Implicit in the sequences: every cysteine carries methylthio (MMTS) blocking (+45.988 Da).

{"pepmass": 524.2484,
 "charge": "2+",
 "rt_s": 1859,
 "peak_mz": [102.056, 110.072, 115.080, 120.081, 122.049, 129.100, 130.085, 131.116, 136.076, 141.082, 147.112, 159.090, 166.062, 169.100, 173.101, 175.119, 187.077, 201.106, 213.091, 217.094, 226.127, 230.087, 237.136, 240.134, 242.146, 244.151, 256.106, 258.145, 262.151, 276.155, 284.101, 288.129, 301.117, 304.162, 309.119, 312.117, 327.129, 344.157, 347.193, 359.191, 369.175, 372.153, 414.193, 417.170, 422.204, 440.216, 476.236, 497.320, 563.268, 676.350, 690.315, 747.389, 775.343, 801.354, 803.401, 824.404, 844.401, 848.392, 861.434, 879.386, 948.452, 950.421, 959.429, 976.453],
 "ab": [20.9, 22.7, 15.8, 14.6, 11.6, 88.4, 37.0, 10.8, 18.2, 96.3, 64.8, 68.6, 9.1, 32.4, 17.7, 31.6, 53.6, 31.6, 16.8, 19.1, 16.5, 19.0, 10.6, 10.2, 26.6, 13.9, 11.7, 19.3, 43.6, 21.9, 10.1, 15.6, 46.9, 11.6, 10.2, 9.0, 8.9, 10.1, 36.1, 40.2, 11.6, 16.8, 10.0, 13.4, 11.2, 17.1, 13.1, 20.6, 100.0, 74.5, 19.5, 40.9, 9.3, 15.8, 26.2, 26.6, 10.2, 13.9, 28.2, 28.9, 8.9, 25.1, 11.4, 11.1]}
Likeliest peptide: ADNALSEAEK
Conf.: 90%
Molecular formula: C42H70N12O19
Monoisotopic mass: 1046.4880 Da
Intensity explained: 34%
Backbone bonds with an ion: 9 of 9
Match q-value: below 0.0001
Measured neutral mass: 1046.482 Da
Residues the ladder does not order: none
What each peak is: 102.056 (Imm-E), 130.085 (y1-NH3), 147.112 (y1), 258.145 (y2-H2O), 276.155 (y2), 301.117 (b3), 344.157 (a4), 347.193 (y3), 372.153 (b4), 476.236 (y4), 563.268 (y5), 676.350 (y6), 747.389 (y7), 844.401 (y8-NH3), 861.434 (y8), 959.429 (y9-NH3), 976.453 (y9)

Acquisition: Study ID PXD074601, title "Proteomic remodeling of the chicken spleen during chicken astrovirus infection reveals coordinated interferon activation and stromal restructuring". The sample was obtained from Gallus gallus. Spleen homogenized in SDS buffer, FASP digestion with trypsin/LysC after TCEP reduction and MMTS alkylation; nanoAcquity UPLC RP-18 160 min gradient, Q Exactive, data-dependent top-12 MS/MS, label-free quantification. Sample details: strain: specific-pathogen-free White Leghorn; material: spleen; time: 4 days post-infection. Cleaved with trypsin. Instrument used: Q Exactive.